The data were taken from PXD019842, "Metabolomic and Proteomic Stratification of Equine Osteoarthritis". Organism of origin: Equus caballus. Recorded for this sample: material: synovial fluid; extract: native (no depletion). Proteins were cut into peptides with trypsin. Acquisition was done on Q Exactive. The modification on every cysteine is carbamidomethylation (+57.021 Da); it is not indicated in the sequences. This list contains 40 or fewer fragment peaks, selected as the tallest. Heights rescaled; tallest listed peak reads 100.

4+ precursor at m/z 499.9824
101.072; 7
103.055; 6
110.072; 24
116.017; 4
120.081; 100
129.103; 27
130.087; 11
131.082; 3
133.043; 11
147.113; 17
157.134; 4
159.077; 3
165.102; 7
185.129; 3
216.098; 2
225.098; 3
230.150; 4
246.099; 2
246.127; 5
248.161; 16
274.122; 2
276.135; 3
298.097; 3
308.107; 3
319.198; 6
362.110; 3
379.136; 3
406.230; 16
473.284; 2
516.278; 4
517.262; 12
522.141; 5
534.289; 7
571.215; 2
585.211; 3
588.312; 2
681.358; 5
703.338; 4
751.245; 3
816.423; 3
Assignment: NGSHCPDKFCLFQSATK
Probability: 90%
Could also be: n/a
Modified residues: only the fixed ones | Chemical formula: C85H129N25O27S2 | Matched intensity: 86% | Cleavages seen: 6 of 16 | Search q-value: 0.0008 | Observed mass: 1995.900 Da
Ions assigned: imm Q 101.072; imm H 110.072; imm F 120.081; y1-H2O 129.103; y1-NH3 130.087; internal-SA-CO 131.082; imm C(cam) 133.043; y1 147.113; internal-SA 159.077; internal-QS 216.098; internal-SH 225.098; y2-H2O 230.150; internal-CL-CO 246.127; y2 248.161; internal-CL 274.122; internal-FQ 276.135; internal-HC 298.097; internal-FC 308.107; y3 319.198; b4-NH3 379.136; y4 406.230; y5-H2O 516.278; y5-NH3 517.262; y5 534.289; y6 681.358; b7-NH3 751.245